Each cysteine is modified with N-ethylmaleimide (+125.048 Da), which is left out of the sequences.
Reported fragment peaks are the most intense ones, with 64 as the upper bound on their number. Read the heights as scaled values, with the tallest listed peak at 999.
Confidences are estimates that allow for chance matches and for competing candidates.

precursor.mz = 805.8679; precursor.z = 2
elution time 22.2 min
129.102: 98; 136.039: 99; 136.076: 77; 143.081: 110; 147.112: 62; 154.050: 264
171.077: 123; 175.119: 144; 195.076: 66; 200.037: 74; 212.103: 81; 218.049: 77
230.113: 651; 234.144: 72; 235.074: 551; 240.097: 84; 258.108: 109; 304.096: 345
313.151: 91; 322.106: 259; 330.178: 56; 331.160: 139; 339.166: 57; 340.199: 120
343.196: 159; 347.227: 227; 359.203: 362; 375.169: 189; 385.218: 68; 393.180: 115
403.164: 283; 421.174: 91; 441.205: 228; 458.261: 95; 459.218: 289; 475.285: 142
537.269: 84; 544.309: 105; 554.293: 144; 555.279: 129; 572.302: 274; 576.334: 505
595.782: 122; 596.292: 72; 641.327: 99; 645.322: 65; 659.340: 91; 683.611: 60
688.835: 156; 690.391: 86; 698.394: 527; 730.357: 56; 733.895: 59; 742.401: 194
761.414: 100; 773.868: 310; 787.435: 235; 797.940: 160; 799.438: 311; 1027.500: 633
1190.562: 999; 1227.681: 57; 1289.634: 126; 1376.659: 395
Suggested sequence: SM(ox)SVYCTPNKPSR - firm, 99%
Error: -1.0 ppm | Explained intensity: 52% | Bond coverage: 8 of 12 | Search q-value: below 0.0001
Fragment annotation: y1 +R = 175.12; y3 +PS = 359.20; y6 +PNK = 698.39; y7 +T = 799.44; y8 +C = 1027.50; y9 +Y = 1190.56; y9++ = 595.78; y10 +V = 1289.63; y10++ = 645.32; y11 +S = 1376.66; y11++ = 688.84; b2 +SM(ox) = 235.07; b3 +S = 322.11; b4 +V = 421.17; b2-CH4SO = 171.08; b3-CH4SO = 258.11; b3-H2O = 304.10; b4-H2O = 403.16; a4 = 393.18; precursor-CH4SO++ = 773.87; int. PN = 212.10; int. TPN = 313.15; int. PNK = 340.20; imm(Y) = 136.08

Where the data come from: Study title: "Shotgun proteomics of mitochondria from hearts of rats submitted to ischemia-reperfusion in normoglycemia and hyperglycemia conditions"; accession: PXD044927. The analysed material came from Rattus norvegicus. The sample: material: cardiac mitochondria; treatment: ex vivo ischemia-reperfusion; medium: hyperglycemic Krebs-Henseleit buffer. Cleaved with trypsin. Instrument of acquisition: Q Exactive HF.